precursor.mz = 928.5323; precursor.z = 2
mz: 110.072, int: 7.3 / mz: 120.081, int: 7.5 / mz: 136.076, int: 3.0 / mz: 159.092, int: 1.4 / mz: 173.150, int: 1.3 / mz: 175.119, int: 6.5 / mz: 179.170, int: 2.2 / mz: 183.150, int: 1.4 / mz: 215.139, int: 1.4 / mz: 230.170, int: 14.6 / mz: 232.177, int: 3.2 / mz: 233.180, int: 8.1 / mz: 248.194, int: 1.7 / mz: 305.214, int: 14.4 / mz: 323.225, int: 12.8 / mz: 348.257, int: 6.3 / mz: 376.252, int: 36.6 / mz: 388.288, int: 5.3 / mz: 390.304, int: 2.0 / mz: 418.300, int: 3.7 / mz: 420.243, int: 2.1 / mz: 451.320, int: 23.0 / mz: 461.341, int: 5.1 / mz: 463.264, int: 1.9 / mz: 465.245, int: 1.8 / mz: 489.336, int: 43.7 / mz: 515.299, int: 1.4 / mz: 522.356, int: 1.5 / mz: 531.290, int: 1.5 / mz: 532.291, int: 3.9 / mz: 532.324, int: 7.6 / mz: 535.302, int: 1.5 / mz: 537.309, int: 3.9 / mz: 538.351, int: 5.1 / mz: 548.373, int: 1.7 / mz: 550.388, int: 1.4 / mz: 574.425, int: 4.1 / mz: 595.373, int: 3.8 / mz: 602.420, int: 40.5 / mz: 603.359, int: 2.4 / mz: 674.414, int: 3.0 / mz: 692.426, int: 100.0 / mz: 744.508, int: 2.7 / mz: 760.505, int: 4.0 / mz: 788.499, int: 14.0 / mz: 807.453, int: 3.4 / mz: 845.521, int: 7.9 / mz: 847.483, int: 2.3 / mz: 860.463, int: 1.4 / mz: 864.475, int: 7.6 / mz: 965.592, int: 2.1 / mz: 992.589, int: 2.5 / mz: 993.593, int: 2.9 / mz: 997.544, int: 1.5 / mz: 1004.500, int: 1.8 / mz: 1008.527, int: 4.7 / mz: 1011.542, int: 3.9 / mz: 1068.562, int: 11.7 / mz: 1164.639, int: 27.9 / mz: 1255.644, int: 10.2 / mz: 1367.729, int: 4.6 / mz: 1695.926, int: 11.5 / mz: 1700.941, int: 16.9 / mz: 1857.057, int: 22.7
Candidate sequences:
1) (+304.21)-AIIWGFGDPGSK(+304.21) (confidence 99%)
Calculated monoisotopic mass: 1855.0489 Da; Mass error: +0.6 ppm; Intensity explained: 68%; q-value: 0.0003; Protein's organism: Python bivittatus; Measured neutral mass: 1855.050 Da
Peak identities: 120.08 = F immonium, 159.09 = W immonium, 305.21 = whole tag, 348.26 = a1+, 376.25 = b1+, 451.32 = y1+, 461.34 = a2+, 489.34 = b2+, 538.35 = y2+, 574.43 = a3+, 595.37 = y3+, 602.42 = b3+, 674.41 = y4-H2O+, 692.43 = y4+, 760.51 = a4+, 788.50 = b4+, 807.45 = y5+, 845.52 = b5+, 864.48 = y6+, 992.59 = b6+, 993.59 = b6+ M+1, 1011.54 = y7+, 1068.56 = y8+, 1164.64 = b8+, 1367.73 = y10+

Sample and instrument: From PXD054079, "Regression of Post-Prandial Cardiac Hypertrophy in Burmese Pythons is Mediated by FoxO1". The sample comes from Python bivittatus. Sample details: material: heart ventricle tissue; mixed: pooled feeding timepoints (TMT multiplex). The protease here was trypsin. The measurements were made on Q Exactive HF-X. Fragments with a clear isotope pattern were recalculated as singly charged ions.